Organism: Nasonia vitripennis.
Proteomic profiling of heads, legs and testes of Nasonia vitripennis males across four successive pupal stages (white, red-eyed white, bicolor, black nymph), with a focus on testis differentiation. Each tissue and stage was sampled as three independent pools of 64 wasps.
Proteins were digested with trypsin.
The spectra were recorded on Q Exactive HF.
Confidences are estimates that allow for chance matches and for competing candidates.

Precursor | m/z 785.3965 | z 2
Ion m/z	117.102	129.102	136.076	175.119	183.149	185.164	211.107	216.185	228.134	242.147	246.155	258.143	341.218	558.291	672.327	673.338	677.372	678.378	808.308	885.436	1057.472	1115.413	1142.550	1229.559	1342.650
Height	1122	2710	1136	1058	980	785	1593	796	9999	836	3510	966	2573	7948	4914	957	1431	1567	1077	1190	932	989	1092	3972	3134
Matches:
* VQLSEQNVNPGQEK	0.90
Modified residues: none | Calculated monoisotopic mass: 1568.7794 Da
Identified fragments: 558.29 -> y5 | 672.33 -> y6 | 885.44 -> y8 | 1142.55 -> y10 | 1229.56 -> y11 | 1342.65 -> y12 | 228.13 -> b2 | 341.22 -> b3 | 129.10 -> y1-H2O | 258.14 -> y2-H2O | 211.11 -> b2-NH3 | 242.15 -> internal QL